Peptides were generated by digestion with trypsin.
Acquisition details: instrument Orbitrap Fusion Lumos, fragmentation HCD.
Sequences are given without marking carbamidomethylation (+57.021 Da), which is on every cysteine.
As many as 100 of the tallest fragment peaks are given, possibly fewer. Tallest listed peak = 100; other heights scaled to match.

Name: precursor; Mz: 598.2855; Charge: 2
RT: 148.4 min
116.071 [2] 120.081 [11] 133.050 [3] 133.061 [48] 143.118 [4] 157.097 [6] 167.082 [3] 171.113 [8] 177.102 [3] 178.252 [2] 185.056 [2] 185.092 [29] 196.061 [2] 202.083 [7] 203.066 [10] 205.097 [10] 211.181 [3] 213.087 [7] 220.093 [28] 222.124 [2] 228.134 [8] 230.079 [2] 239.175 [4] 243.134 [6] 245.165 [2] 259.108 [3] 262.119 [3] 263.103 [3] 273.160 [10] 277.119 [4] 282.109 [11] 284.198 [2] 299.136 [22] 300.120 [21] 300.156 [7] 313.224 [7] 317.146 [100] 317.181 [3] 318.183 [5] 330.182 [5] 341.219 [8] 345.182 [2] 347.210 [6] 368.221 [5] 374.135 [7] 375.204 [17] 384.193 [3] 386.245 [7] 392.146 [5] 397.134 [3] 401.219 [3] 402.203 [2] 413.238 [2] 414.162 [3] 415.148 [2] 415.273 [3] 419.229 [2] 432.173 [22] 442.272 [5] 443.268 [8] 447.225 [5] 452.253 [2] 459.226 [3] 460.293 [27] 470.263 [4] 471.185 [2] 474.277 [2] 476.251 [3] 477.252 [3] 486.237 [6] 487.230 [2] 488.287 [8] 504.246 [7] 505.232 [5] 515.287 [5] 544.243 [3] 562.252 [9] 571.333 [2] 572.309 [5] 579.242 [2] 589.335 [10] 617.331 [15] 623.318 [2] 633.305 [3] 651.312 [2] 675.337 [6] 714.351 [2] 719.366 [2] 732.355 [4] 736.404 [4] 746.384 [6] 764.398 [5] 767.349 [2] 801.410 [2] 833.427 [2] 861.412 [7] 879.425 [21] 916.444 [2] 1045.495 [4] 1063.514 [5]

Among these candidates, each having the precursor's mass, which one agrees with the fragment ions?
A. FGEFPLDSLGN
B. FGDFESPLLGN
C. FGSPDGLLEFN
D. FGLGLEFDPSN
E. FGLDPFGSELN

D = FGLGLEFDPSN.

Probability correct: 99%
What each peak is:
133.061,y1
220.093,y2
317.146,y3
432.173,y4
579.242,y5
205.097,b2
318.183,b3
375.204,b4
488.287,b5
617.331,b6
764.398,b7
879.425,b8
1063.514,b10
202.083,y2-H2O
203.066,y2-NH3
299.136,y3-H2O
300.120,y3-NH3
414.162,y4-H2O
415.148,y4-NH3
746.384,b7-H2O
861.412,b8-H2O
1045.495,b10-H2O
177.102,a2
347.210,a4
460.293,a5
589.335,a6
736.404,a7
143.118,int GL-CO
157.097,int PS-CO
167.082,int PS-H2O
171.113,int GL
185.092,int PS
213.087,int DP
228.134,int GLG
243.134,int LE
259.108,int EF-H2O
263.103,int FD
277.119,int EF
284.198,int LGL
300.156,int GLE
341.219,int GLGL
374.135,int EFD-H2O
392.146,int EFD
413.238,int LGLE
447.225,int GLEF
505.232,int LEFD
120.081,imm. F